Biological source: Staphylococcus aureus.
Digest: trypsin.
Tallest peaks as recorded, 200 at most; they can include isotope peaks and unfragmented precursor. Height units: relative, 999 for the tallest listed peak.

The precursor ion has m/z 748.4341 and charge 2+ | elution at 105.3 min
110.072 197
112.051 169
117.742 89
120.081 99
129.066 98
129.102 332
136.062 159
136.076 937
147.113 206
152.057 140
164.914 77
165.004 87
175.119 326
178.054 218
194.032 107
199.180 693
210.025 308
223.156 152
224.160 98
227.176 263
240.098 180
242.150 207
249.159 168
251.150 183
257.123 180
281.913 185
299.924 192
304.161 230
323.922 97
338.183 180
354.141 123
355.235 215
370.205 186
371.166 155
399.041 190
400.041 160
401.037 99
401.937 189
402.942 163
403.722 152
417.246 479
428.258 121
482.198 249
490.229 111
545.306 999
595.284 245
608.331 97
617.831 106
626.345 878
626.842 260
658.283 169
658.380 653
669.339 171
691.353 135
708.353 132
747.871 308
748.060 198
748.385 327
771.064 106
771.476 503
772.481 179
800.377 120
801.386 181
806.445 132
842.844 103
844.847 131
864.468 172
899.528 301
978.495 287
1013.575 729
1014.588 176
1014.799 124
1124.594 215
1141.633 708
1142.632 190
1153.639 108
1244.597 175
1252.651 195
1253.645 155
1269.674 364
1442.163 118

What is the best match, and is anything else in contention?
1. LLQQNQLIQLER (prob. 99%)

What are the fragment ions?
175.12,y1 +R
304.16,y2 +E
417.25,y3 +L
545.31,y4 +Q
658.38,y5 +I
771.48,y6 +L
899.53,y7 +Q
1013.58,y8 +N
1141.63,y9 +Q
1269.67,y10 +Q
227.18,b2 +LL
355.24,b3 +Q
1124.59,y9-NH3
1252.65,y10-NH3
626.35,y10-H2O^2+
199.18,a2
242.15,internal LQ
257.12,internal QQ
371.17,internal QQN
626.84,y10-H2O^2+ isotope
772.48,y6 isotope
1142.63,y9 isotope
1253.65,y10-NH3 isotope
Probable co-eluting peptide: VTHISMMYNDANGPTYQAVK (3+), giving y1 147.11, b3 338.18, b6 669.34, b7 800.38, y7 806.45